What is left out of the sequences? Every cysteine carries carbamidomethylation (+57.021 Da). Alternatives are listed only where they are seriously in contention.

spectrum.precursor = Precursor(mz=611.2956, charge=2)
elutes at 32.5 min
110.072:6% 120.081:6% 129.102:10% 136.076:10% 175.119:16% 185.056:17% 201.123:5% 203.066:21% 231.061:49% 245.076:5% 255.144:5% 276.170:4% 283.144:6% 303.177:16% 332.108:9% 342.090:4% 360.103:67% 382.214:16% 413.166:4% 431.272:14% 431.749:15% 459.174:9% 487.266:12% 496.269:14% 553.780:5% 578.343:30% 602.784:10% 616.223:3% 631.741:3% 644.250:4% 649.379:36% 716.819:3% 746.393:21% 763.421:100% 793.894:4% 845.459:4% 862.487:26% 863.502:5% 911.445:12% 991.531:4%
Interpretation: DDEVNAFKQR
Conf.: 0.99
Modifications: none
Theoretical neutral mass: 1220.5786 Da
Matched intensity: 85%
Cleavages seen: 9 of 9
Protein's organism: Homo sapiens
Measured neutral mass: 1220.577 Da
Order taken from the database: none
Interpreted peaks: 763.421 [y6]; 360.103 [b3]; 231.061 [b2]; 649.379 [y5]; 578.343 [y4]; 862.487 [y7]; 746.393 [y6-NH3]; 203.066 [a2]; 303.177 [y2]; 175.119 [y1]; 382.214 [y6++]; 431.749 [y7++]; 431.272 [y3]; 496.269 [y8++]; 487.266 [y8-H2O++]; 602.784 [precursor-NH3++]; 332.108 [a3]; 459.174 [b4]; 120.081 [imm F]; 553.780 [y9++]; 245.076 [int(DE)]; 342.090 [b3-H2O]; 644.250 [b6]; 845.459 [y7-NH3]; 991.531 [y8]; 276.170 [int(FK)]

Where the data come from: Derived from Homo sapiens. MS2 fragmentation method: HCD.